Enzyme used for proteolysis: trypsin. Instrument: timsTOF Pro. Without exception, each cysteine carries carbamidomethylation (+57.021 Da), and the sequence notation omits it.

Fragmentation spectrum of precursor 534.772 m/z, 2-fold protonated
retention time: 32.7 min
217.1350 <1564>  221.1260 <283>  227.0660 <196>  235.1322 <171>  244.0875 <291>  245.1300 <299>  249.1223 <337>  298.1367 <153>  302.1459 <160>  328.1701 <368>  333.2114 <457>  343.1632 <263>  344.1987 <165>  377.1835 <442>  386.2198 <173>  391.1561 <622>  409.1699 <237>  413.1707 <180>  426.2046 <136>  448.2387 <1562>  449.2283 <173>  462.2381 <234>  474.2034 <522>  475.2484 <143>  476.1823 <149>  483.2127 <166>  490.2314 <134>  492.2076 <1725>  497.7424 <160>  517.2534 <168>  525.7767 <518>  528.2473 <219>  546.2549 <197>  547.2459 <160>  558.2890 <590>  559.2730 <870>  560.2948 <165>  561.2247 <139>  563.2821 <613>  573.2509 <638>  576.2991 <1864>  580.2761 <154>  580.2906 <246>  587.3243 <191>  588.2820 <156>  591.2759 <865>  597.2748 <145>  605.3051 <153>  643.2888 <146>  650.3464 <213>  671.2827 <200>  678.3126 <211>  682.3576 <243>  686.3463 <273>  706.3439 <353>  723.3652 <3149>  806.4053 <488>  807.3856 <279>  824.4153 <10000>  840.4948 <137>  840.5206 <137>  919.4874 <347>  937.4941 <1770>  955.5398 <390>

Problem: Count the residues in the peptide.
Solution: 9 amino acid residues.

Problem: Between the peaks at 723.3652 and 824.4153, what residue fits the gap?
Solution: The interval measures 101.0501 and matches threonine (T), residue mass 101.0477.

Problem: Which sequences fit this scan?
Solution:
* MITFQDVSK, 99%

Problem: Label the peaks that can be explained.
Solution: a2 = 217.14; TF-CO internal = 221.13; b2 = 245.13; TF internal = 249.12; b3-H2O = 328.17; y3 = 333.21; TFQ internal = 377.18; y4 = 448.24; FQDV internal = 490.23; TFQD internal = 492.21; y5-H2O = 558.29; y5-NH3 = 559.27; y5 = 576.30; y6-NH3 = 706.34; y6 = 723.37; y7-H2O = 806.41; y7-NH3 = 807.39; y7 = 824.42; y8-H2O = 919.49; y8 = 937.49

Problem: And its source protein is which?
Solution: Methionine import ATP-binding protein MetN (metN, Q9A502), residues 1 to 9.

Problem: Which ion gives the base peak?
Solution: Assignment for m/z 824.4153: y7, i.e. the last 7 residues (TFQDVSK), charge 1+.

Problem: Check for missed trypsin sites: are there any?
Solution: No.